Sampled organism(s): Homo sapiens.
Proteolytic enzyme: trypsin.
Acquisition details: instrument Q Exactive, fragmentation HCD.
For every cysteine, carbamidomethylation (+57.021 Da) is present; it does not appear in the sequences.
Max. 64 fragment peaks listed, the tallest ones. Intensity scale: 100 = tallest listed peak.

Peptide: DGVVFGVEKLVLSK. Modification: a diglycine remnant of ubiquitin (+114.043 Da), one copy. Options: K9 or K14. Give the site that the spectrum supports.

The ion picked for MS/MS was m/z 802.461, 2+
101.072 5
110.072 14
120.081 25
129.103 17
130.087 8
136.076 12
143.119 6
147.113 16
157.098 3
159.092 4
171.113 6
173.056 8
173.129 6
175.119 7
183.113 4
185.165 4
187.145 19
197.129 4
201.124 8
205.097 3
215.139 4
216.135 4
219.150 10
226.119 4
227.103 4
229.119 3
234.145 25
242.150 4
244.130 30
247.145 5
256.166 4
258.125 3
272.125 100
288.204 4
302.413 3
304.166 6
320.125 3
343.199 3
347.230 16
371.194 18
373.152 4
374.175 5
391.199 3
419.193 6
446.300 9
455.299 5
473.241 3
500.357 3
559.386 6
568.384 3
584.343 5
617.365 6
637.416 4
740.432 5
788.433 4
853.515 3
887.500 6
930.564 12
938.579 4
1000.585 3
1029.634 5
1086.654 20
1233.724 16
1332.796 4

Putting the modification on K9 matches y1 at 147.113, y2 at 234.145 and y3 at 347.230; putting it on K14 does not. It is on K9, making the peptide DGVVFGVEK(+114.04)LVLSK.

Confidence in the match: confident, 99%
Fragment assignments: b3 272.125, a3 244.130, immonium F 120.081, y2 234.145, y9 1086.654, b4 371.194, y1-H2O 129.103, y3 347.230, y10 1233.724, y1 147.113, y7 930.564, int. VF-CO 219.150, y4 446.300, y1-NH3 130.087, int. LS 201.124, b2 173.056, y5 559.386, int. VFG 304.166, y10++ 617.365, int. LS-CO 173.129, int. K(+114.04)LV 455.299, int. VEK(+114.04)L 584.343, y8 1029.634, int. VF 247.145, int. GVV 256.166, y2-H2O 216.135, y11 1332.796, int. LS-H2O 183.113, int. VE 229.119, int. GV 157.098, int. K(+114.04)LVL 568.384, a4 343.199, int. FG 205.097